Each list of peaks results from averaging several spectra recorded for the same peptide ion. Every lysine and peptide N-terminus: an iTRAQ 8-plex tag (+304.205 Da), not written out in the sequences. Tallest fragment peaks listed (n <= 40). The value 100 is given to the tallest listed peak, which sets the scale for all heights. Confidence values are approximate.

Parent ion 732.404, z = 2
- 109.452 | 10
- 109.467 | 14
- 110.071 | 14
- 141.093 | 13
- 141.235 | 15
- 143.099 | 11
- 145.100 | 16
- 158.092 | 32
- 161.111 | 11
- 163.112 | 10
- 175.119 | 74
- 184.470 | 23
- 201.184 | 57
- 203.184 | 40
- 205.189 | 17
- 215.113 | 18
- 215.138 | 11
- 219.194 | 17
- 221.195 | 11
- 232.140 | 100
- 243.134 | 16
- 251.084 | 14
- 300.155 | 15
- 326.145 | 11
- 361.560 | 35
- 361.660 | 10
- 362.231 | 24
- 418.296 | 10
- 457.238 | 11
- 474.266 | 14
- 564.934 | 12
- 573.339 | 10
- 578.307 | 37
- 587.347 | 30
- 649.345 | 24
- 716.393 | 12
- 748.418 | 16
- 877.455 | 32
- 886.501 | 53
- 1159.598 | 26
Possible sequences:
* GTDAVEILEGR (prob. 99%)
Modified residues: only the fixed ones
Elemental formula: C55[13C]7H106N17[15N]O22
Calculated mass: 1462.7934 Da
Bonds covered: 8 of 10
Protein: Phragmoplastin DRP1A (DRP1A, P42697)
Location: 219-229
Protein's organism: Arabidopsis thaliana
Residues whose order the peaks leave open: T2-D3, L8-E9
Fragment matches:
232.140,y2
175.119,y1
886.501,y8
578.307,b3
158.092,y1-NH3
877.455,b6
587.347,y5
649.345,b4
362.231,b1
215.113,y2-NH3
748.418,b5
243.134,internal-EI
300.155,internal-AVE
474.266,y4
716.393,y6
215.138,internal-EI-CO
457.238,y4-NH3

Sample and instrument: The specimen is from Arabidopsis thaliana. Fragmentation mode: HCD.